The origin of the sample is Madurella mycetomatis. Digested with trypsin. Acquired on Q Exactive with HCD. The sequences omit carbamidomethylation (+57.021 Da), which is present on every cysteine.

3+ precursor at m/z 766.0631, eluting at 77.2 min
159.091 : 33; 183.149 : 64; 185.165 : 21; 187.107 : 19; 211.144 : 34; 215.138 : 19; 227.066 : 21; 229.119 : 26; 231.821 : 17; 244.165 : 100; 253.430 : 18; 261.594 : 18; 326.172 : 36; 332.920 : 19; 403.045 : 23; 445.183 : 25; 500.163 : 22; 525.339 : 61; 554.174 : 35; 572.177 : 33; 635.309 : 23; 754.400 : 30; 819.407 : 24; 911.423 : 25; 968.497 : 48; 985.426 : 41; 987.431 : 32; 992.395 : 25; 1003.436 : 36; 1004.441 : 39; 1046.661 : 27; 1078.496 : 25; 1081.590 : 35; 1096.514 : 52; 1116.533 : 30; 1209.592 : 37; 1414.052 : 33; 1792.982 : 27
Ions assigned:
244.165 → y2
525.339 → y5
754.400 → y7
968.497 → y9
1081.590 → y10
1003.436 → b8
1116.533 → b9
227.066 → b2-H2O
572.177 → b5-H2O
985.426 → b8-H2O
326.172 → internal DPL
159.091 → imm(W)
1004.441 → b8 iso1
Shortlist: {"EDETDWKVIVIDVNDPLAPK": "90%"}
Chemical formula: C103H162N24O35
Backbone bonds with an ion: 7 of 19
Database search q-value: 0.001
Protein: Inorganic pyrophosphatase (MMYC01_205040, A0A175W3S0)
Position in protein: 288-307